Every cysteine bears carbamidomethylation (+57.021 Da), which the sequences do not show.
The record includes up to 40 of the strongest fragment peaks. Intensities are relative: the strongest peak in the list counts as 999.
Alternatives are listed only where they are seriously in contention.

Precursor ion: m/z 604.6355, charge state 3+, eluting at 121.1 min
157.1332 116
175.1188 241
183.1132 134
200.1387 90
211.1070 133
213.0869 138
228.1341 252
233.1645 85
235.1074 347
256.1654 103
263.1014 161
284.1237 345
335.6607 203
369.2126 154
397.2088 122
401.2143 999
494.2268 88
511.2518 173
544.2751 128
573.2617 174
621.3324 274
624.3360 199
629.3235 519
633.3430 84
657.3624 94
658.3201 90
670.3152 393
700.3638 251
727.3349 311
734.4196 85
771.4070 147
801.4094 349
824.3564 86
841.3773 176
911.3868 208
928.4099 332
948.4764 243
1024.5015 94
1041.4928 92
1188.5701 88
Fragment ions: 175.1188 y1 | 401.2143 y3 | 573.2617 y5 | 670.3152 y6 | 335.6607 y6++ | 727.3349 y7 | 841.3773 y8 | 928.4099 y9 | 1041.4928 y10 | 1188.5701 y11 | 228.1341 b2 | 511.2518 b5 | 624.3360 b6 | 771.4070 b7 | 824.3564 y8-NH3 | 911.3868 y9-NH3 | 211.1070 b2-NH3 | 494.2268 b5-NH3 | 200.1387 a2 | 213.0869 internal PD | 284.1237 internal PDA | 397.2088 internal PDAI | 544.2751 internal PDAIF | 657.3624 internal PDAIFL
Possible sequences:
  INPDAIFLSNGPGDPER 0.99
Elemental formula: C79H122N22O27; Calculated mass: 1810.8850 Da; Precursor mass error: -0.2 ppm; Intensity explained: 63%; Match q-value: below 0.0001; Source protein: Carbamoyl phosphate synthase small chain (carA, O66727); Residues: 227-243; Taxon: Aquifex aeolicus; Neutral mass: 1810.885 Da

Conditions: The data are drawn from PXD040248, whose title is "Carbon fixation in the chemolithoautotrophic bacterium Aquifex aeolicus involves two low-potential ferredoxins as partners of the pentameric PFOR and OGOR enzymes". Sample: Aquifex aeolicus. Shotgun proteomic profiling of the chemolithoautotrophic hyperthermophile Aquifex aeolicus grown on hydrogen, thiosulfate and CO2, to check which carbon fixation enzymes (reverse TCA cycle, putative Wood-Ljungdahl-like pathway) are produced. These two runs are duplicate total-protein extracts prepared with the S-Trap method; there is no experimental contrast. Experimental condition: strain: VF5; material: cells; medium: SME mineral medium with H2/CO2 and thiosulfate; time: late exponential phase; extract: soluble fraction. The proteins underwent trypsin digestion. Fragmentation by HCD; spectra measured on Q Exactive.